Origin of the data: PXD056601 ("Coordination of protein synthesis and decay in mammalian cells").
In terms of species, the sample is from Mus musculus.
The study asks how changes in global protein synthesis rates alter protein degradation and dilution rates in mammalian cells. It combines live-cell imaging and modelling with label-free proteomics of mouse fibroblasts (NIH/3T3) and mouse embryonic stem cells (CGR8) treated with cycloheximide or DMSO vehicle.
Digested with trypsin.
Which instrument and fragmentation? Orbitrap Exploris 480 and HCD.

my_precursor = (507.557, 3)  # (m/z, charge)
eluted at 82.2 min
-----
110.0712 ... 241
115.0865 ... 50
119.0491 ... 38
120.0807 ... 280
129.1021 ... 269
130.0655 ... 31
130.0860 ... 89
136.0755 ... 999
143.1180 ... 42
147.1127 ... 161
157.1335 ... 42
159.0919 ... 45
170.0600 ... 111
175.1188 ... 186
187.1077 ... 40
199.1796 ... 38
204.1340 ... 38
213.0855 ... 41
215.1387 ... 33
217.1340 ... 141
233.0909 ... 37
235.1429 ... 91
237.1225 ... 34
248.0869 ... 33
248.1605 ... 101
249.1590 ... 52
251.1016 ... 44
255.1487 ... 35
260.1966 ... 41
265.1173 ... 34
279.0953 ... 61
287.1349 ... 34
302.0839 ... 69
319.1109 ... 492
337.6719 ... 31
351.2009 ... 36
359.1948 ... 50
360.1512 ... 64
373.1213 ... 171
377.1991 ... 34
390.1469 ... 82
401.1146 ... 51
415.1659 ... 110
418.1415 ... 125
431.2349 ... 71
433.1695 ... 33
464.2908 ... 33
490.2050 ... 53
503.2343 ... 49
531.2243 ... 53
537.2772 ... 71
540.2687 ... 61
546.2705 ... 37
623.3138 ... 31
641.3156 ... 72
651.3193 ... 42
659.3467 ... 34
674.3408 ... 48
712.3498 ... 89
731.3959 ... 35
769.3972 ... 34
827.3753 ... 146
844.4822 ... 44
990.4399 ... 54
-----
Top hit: VTGSPAEEDEEETK
Confidence in the match: 60%
Observed mass: 1519.649 Da
Peaks accounted for:
129.10,y1-H2O
130.09,y1-NH3
147.11,y1
248.16,y2
359.19,y3-H2O
377.20,y3
531.22,y9-H2O^2